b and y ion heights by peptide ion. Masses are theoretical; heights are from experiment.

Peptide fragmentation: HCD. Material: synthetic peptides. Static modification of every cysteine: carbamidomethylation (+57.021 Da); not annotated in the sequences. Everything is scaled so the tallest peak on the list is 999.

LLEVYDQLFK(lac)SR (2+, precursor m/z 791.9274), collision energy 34
175.119 179 y1
227.175 764 b2
262.151 203 y2
356.218 499 b3
455.286 55 b4
462.267 231 y3
609.336 387 y4
722.420 234 y5
850.478 480 y6
861.435 19 b7
965.505 542 y7
1128.568 999 y8
1227.637 395 y9
1356.679 363 y10
1469.763 28 y11

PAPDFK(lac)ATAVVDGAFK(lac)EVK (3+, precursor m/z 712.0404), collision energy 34
147.113 321 y1
169.097 263 b2
246.181 156 y2
288.174 40 y4^2
364.684 205 b6^2
375.224 144 y3
381.177 119 b4
400.203 102 b7^2
450.727 180 b8^2
528.245 199 b5
575.340 355 y4
722.408 341 y5
728.361 367 b6
793.445 119 y6
799.398 293 b7
850.467 656 y7
900.446 160 b8
965.494 999 y8
971.483 341 b9
1064.562 592 y9
1070.552 181 b10
1163.631 234 y10
1234.668 75 y11

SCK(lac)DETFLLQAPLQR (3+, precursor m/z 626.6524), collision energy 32
175.119 679 y1
257.161 398 y4^2
292.679 7 y5^2
303.178 94 y2
356.709 33 y6^2
513.314 941 y4
584.352 944 y5
647.803 95 b10^2
712.410 999 y6
793.303 11 b6
825.494 500 y7
938.578 140 y8
1085.647 10 y9